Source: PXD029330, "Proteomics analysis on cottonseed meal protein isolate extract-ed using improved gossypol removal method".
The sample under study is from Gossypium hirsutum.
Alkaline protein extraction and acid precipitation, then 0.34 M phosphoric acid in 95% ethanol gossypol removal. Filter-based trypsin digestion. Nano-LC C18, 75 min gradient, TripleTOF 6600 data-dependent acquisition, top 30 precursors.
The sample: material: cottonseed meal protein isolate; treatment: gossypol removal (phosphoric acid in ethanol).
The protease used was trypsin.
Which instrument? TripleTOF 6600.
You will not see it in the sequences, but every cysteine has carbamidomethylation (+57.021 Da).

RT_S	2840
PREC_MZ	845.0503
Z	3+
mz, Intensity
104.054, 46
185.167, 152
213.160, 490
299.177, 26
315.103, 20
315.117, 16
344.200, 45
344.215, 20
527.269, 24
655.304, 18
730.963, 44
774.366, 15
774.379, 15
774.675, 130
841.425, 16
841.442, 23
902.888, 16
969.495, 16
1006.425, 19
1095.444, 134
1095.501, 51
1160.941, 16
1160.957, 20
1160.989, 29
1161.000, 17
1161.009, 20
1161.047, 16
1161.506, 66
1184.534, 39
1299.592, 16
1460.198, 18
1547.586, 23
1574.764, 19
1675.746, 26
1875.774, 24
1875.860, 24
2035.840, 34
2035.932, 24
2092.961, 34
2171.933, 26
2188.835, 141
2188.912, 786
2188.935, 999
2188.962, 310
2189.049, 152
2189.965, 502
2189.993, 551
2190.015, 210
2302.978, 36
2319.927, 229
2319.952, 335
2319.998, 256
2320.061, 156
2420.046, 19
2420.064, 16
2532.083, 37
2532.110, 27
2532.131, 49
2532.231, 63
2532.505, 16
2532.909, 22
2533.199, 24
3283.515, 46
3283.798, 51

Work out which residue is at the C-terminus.
Arginine (R)

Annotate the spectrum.
527.269 y(4) | 1184.534 y(9) | 1299.592 y(10) | 1675.746 y(13) | 902.888 y(14)^2 | 1875.860 y(15) | 2035.840 y(16) | 2189.965 y(18) | 1161.000 y(19)^2 | 2420.046 y(20) | 213.160 b(2) | 344.200 b(3) | 2171.933 y(18)-H2O | 2302.978 y(19)-H2O | 185.167 a(2) | 104.054 immonium M

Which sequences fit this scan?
{"IVMPGCAETFQDSQQWQHQSR": "99%"}

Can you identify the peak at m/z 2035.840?
m/z 2035.840 is assigned as y(16), that is, the last 16 residues (CAETFQDSQQWQHQSR), charge 1+.

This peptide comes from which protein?
Legumin A (LEGA, P09802), residues 105 to 125; it is shared, with other genes numbering 1.

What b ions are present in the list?
b2 and b3.